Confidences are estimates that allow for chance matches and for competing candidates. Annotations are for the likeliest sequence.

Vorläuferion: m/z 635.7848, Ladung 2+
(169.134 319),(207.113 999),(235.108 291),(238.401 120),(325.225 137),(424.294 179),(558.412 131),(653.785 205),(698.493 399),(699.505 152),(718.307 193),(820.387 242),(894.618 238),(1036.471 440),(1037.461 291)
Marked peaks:
- y7, 820.387
- y9 +SE, 1036.471
- b2 +SF, 235.108
- a2, 207.113
Peptide call: SFSEDVQEAMK
Conf.: 0.60
Other contenders: another sequence or form, 0.40

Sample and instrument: The sample was sourced from Eubacterium maltosivorans. Conditions of this sample: material: cells; medium: basal medium with 2.5 g/L peptone and 2.5 g/L yeast extract; treatment: carnitine; dose: 20 mM; time: late exponential phase. Cleavage enzyme: trypsin. Acquisition details: instrument Orbitrap Exploris 480, fragmentation HCD.